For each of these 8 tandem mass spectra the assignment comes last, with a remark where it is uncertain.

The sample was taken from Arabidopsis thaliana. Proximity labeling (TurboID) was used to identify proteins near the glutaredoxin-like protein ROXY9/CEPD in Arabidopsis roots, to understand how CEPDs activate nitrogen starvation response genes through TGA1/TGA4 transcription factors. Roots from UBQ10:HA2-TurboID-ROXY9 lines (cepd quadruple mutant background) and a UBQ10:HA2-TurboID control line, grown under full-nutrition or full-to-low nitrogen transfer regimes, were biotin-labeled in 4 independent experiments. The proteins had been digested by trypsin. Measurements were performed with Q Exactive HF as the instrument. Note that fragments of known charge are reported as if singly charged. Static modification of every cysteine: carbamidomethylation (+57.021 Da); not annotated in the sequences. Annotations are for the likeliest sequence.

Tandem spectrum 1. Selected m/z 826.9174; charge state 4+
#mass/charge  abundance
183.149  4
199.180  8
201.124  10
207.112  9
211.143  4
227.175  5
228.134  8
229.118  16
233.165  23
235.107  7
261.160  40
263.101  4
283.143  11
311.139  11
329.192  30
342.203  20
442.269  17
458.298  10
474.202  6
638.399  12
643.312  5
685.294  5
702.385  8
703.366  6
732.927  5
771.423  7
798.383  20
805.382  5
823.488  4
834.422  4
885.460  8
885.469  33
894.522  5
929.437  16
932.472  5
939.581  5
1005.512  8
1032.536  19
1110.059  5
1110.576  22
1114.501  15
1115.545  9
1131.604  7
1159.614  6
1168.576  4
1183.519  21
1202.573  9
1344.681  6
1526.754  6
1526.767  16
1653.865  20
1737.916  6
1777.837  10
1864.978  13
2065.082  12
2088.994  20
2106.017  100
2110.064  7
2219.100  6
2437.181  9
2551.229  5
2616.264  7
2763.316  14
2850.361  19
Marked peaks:
442.269,y4
702.385,y6 +PY
1115.545,y9 +FEH
1202.573,y10 +S
1526.767,y13 +PNL
1864.978,y16 +KPL
2065.082,y18 +TV
834.422,y22³⁺
2616.264,y23 +D
2763.316,y24 +F
2850.361,y25 +S
229.118,b2 +ID
342.203,b3 +I
201.124,a2
Putative peptide: IDILSFDSDSM[Oxidation]TVKPLPNLSFEHPYPPTK (prob. 90%)
Bonds covered: 13 of 28
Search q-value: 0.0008

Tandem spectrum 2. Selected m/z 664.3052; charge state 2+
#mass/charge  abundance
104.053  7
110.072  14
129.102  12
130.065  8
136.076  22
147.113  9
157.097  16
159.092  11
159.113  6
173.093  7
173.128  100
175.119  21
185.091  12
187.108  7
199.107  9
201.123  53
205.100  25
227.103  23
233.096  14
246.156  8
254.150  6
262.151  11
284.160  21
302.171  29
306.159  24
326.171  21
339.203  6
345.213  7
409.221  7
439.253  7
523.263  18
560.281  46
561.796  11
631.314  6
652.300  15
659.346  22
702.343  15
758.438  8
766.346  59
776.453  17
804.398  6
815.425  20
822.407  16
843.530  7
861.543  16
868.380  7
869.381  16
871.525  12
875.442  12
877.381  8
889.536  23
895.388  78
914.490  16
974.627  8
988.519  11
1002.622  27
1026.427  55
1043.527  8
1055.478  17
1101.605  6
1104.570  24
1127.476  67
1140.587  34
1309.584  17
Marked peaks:
175.119,y1 +R
262.151,y2 +S
409.221,y3 +F
523.263,y4 +N
652.300,y5 +E
766.346,y6 +N
895.388,y7 +E
1026.427,y8 +M
1127.476,y9 +T
201.123,b2 +SL
302.171,b3 +T
877.381,y7-H2O
284.160,b3-H2O
173.128,a2
205.100,int. TM-CO
233.096,int. TM
104.053,M immonium
Putative peptide: SLTMENENFSR (prob. 99%)
Bonds covered: 9 of 10
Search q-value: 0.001

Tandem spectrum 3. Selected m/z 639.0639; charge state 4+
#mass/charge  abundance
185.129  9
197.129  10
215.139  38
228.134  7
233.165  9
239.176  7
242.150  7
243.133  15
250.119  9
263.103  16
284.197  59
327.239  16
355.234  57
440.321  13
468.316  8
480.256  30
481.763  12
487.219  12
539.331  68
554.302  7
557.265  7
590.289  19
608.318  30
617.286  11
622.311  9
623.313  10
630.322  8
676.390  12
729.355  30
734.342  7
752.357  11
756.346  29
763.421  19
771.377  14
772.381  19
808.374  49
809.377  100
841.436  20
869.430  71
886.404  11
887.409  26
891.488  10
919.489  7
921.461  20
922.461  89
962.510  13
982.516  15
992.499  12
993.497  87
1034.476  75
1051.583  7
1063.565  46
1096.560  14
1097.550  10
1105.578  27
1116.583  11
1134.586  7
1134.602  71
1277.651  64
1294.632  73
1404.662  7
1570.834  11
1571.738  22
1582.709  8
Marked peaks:
539.331,y5
676.390,y6 +H
763.421,y7 +S
891.488,y8 +Q
962.510,y9 +A
481.763,y9²⁺
1063.565,y10 +T
1134.602,y11 +A
1294.632,y12 +C
729.355,y13²⁺ +Y
1571.738,y14 +N
756.346,b6
869.430,b7 +I
982.516,b8 +I
1096.560,b9 +N
630.322,b10²⁺ +Y
1116.583,y11-H2O
887.409,b15-NH3²⁺
233.165,a2
841.436,a7
284.197,int. GII
Putative peptide: FLDHWGIINYCATAQSHPGPLR (prob. 99%)
Bonds covered: 12 of 21
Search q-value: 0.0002

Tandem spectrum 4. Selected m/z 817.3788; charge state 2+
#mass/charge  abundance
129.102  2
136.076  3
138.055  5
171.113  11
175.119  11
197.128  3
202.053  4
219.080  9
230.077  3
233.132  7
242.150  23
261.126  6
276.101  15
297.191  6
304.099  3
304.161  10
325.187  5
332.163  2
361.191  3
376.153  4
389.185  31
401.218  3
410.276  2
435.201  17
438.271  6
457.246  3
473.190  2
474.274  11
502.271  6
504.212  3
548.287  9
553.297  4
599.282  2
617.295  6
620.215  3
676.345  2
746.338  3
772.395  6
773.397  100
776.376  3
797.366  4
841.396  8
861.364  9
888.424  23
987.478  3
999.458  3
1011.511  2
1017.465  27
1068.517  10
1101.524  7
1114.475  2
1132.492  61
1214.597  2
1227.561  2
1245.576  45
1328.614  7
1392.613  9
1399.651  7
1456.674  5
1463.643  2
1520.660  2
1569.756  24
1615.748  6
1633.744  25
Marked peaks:
175.119,y1 +R
304.161,y2 +E
435.201,y3 +M
548.287,y4 +L
676.345,y5 +Q
773.397,y6 +P
888.424,y7 +D
1017.465,y8 +E
1132.492,y9 +D
1245.576,y10 +L
1392.613,y11 +M[Oxidation]
1463.643,y12 +A
1520.660,y13 +G
171.113,b2 +LG
242.150,b3 +A
389.185,b4 +M[Oxidation]
502.271,b5 +L
617.295,b6 +D
746.338,b7 +E
861.364,b8 +D
999.458,y8-H2O
1114.475,y9-H2O
1227.561,y10-H2O
1328.614,y11-CH4SO
1399.651,y12-CH4SO
1456.674,y13-CH4SO
325.187,b4-CH4SO
438.271,b5-CH4SO
553.297,b6-CH4SO
599.282,b6-H2O
797.366,b8-CH4SO
361.191,a4
474.274,a5
1633.744,precursor
219.080,int. AM[Oxidation]
233.132,int. M[Oxidation]L-CO
261.126,int. M[Oxidation]L
276.101,int. GAM[Oxidation]
332.163,int. AM[Oxidation]L
376.153,int. M[Oxidation]LD
473.190,int. LDED
Putative peptide: LGAM[Oxidation]LDEDPQLMER (prob. 99%)
Bonds covered: 13 of 13
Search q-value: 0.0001

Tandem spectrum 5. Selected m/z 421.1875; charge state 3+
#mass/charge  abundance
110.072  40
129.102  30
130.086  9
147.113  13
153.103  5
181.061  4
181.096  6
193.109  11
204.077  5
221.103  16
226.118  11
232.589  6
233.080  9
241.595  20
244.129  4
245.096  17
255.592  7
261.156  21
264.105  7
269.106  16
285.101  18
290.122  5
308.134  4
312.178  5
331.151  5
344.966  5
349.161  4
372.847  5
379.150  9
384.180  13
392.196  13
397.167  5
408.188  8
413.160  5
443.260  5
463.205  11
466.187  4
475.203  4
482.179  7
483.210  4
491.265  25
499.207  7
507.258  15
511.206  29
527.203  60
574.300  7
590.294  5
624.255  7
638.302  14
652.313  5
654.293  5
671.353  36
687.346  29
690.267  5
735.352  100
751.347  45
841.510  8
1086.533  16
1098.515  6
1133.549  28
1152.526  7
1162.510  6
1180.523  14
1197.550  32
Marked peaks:
147.113,y1 +K
261.156,y2 +N
392.196,y3 +M
491.265,y4 +V
638.302,y5 +M[Oxidation]
735.352,y6 +P
285.101,b2 +HM[Oxidation]
413.160,b3 +Q
527.203,b4 +N
264.105,b4²⁺
624.255,b5 +P
129.102,y1-H2O
130.086,y1-NH3
244.129,y2-NH3
574.300,y5-CH4SO
671.353,y6-CH4SO
221.103,b2-CH4SO
349.161,b3-CH4SO
463.205,b4-CH4SO
255.592,b4-NH3²⁺
499.207,a4
475.203,int. PM[Oxidation]VM
110.072,H immonium
Putative peptide: HM[Oxidation]QNPM[Oxidation]VMNK (prob. 60%); or HM[Oxidation]QNPMVM[Oxidation]NK (prob. 40%)
The fragments leave the site open.

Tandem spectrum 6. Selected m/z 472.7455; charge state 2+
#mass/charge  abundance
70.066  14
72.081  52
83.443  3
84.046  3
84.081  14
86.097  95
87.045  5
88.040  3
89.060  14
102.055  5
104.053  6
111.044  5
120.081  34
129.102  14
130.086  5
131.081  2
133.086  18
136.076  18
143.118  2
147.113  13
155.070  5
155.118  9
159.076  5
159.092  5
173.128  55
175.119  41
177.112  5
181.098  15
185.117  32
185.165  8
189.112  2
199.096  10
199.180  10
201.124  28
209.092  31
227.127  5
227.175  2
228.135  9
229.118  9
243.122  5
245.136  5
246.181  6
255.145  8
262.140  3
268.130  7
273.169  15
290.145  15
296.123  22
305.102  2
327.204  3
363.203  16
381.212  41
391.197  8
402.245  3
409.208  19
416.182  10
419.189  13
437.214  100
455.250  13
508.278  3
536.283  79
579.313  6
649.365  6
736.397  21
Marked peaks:
175.119,y1 +R
290.145,y2 +D
437.214,y3 +F
536.283,y4 +V
649.365,y5 +L
736.397,y6 +S
209.092,b2 +[Gln->pyro-Glu]-QP
296.123,b3 +S
409.208,b4 +L
508.278,b5 +V
391.197,b4-H2O
84.046,a1
181.098,a2
268.130,a3
381.212,a4
173.128,int. SL-CO
201.124,int. SL
70.066,P immonium
72.081,V immonium
86.097,L/I immonium
88.040,D immonium
120.081,F immonium
Putative peptide: [Gln->pyro-Glu]-QPSLVFDR (prob. 99%)
Bonds covered: 6 of 7
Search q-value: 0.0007

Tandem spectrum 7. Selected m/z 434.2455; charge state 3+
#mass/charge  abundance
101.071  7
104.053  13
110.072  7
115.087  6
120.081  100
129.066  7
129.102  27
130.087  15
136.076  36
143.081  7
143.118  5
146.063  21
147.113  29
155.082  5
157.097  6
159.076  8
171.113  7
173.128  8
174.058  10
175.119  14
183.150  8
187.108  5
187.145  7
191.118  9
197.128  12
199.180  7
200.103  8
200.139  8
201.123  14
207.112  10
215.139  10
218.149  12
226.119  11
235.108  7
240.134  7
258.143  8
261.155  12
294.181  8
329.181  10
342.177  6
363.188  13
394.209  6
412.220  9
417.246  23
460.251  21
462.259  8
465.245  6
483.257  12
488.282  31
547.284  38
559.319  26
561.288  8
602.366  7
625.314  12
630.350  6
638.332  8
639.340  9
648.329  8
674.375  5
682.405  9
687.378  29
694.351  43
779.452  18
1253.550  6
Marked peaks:
147.113,y1 +K
218.149,y2 +A
417.246,y4 +AQ
488.282,y5 +A
559.319,y6 +A
630.350,y7 +A
687.378,y8 +G
159.076,b2 +AS
258.143,b3 +V
329.181,b4 +A
129.102,y1-H2O
130.087,y1-NH3
200.139,y2-H2O
201.123,y2-NH3
240.134,b3-H2O
412.220,b5-H2O
483.257,b6-H2O
200.103,int. GAA
342.177,int. AAAQ
101.071,Q immonium
Putative peptide: ASVATALGAAAAQAK (prob. 99%)
Bonds covered: 10 of 14
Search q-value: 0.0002

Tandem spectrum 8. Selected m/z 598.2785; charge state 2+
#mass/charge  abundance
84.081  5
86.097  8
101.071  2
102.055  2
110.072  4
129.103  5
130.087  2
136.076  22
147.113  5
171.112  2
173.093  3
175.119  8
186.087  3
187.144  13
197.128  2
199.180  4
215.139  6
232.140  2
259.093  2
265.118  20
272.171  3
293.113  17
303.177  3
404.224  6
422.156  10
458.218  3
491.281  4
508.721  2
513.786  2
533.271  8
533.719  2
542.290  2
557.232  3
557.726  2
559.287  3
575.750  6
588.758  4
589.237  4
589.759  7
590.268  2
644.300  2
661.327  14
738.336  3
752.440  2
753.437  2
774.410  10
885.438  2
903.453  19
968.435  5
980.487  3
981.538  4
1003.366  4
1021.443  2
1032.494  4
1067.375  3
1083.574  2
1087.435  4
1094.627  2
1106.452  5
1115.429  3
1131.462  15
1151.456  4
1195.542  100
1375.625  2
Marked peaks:
175.119,y1 +R
738.336,y6
458.218,b3 +RWD
1021.443,b8
589.759,precursor-NH3²⁺
1195.542,precursor
102.055,E immonium
136.076,Y immonium
Putative peptide: RWDYSSPER (prob. 80%)